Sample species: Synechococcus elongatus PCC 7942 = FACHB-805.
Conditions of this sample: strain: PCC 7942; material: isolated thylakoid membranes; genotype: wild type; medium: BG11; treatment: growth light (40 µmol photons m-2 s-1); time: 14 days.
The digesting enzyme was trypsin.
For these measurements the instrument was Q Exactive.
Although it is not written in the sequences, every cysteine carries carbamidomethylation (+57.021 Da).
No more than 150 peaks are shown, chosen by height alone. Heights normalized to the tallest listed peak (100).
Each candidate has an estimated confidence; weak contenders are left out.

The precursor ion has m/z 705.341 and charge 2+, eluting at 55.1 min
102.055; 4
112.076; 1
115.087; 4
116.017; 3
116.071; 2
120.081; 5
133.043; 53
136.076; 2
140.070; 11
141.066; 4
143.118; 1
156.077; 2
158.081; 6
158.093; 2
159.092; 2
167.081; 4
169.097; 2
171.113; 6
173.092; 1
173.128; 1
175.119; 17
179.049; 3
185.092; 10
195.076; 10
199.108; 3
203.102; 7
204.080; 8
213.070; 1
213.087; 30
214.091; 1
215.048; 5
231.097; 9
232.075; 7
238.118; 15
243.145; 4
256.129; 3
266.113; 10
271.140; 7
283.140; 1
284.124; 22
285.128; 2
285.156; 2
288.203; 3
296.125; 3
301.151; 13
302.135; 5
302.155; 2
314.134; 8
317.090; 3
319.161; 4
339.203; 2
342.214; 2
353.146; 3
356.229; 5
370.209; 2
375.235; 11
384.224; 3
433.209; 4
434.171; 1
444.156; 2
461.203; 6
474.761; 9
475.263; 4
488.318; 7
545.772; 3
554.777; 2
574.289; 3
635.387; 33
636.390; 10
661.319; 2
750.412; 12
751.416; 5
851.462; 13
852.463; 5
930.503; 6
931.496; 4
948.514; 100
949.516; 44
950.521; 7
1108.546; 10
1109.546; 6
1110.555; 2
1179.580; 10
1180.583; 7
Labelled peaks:
- y1, 175.119
- y2, 288.203
- y3, 375.235
- y4, 488.318
- y5, 635.387
- y6, 750.412
- y7, 851.462
- y8, 948.514
- y8++, 474.761
- y9, 1108.546
- y9++, 554.777
- y10, 1179.580
- b2, 231.097
- b3, 302.135
- y1-NH3, 158.093
- y8-H2O, 930.503
- y9-H2O++, 545.772
- b2-H2O, 213.087
- b3-H2O, 284.124
- b4-H2O, 444.156
- a1, 102.055
- a2, 203.102
- int(PT-CO), 171.113
- int(TA), 173.092
- int(PT), 199.108
- int(AC-CO), 204.080
- int(AC), 232.075
- int(PTD-H2O), 296.125
- int(PTD), 314.134
- int(PTDF), 461.203
- int(PTDFL), 574.289
- int(PTDFLS), 661.319
- immonium F, 120.081
- immonium C(cam), 133.043
- b2-H2O 13C, 214.091
- b3-H2O 13C, 285.128
- y8++ 13C, 475.263
- y5 13C, 636.390
- y6 13C, 751.416
- y7 13C, 852.463
- y8 13C, 949.516
- y8 13C2, 950.521
- y9 13C, 1109.546
- y9 13C2, 1110.555
- y10 13C, 1180.583
Proposed peptide: ETACPTDFLSIR
Probability: 0.99
Molecular formula: C60H96N16O21S | Theoretical neutral mass: 1408.6657 Da | Bonds covered: 10 of 11 | Source protein: Photosystem I iron-sulfur center (psaC, Q31QV2) | Organism: Synechococcus elongatus | Peptide ends: one end was not made by the enzyme